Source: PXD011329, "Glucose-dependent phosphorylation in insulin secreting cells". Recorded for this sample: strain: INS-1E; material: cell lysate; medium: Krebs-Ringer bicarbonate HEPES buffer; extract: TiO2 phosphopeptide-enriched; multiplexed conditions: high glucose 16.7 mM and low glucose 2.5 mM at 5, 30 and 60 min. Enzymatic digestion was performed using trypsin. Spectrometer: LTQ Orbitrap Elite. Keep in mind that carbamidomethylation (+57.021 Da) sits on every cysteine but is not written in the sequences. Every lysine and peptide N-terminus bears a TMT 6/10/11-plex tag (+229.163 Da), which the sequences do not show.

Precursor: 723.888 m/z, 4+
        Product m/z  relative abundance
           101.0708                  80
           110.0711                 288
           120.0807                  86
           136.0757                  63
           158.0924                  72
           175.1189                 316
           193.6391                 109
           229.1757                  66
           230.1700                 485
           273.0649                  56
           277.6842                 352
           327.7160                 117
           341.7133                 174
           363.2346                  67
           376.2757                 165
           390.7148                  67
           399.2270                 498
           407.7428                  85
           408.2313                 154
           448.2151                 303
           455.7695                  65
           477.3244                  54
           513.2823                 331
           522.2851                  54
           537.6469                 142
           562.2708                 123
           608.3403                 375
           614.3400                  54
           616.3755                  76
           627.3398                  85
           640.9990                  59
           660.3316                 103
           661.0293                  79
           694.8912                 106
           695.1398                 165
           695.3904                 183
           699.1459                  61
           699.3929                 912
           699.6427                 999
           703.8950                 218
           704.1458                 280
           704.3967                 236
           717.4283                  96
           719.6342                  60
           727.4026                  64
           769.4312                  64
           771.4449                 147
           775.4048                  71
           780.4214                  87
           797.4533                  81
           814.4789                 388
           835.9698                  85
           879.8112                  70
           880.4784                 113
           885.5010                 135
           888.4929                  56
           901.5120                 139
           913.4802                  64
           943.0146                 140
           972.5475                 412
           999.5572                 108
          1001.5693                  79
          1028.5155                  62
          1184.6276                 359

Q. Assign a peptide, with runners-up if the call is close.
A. RVS[Phospho]QDLDVEKPDASPTSLQLR 99%

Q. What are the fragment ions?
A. immonium Q 101.0708, y1-NH3 158.0924, y1 175.1189, b1²⁺ 193.6391, intact tag 230.1700, b3-H3PO4²⁺ 277.6842, b4-H3PO4²⁺ 341.7133, b5-H3PO4²⁺ 399.2270, y7²⁺ 407.7428, b5²⁺ 448.2151, b6-H3PO4²⁺ 455.7695, b7-H3PO4²⁺ 513.2823, b7²⁺ 562.2708, y5 616.3755, b9-H3PO4²⁺ 627.3398, b12³⁺ 640.9990, parent-H3PO4⁴⁺ 699.3929, parent-H3PO4⁴⁺ M+1 699.6427, y6 717.4283, parent-NH3⁴⁺ 719.6342, y12²⁺ 771.4449, b5-H3PO4 797.4533, y7 814.4789, y13²⁺ 835.9698, y14²⁺ 885.5010, y8 901.5120, y15²⁺ 943.0146, y9 972.5475, y16²⁺ 999.5572, y11 1184.6276

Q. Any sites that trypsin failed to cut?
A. Yes; the enzyme missed 1, after R1.

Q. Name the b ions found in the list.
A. b1, b5, b7 and b12.

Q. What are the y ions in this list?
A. y1, y5, y6, y7, y8, y9, y11, y12, y13, y14, y15 and y16.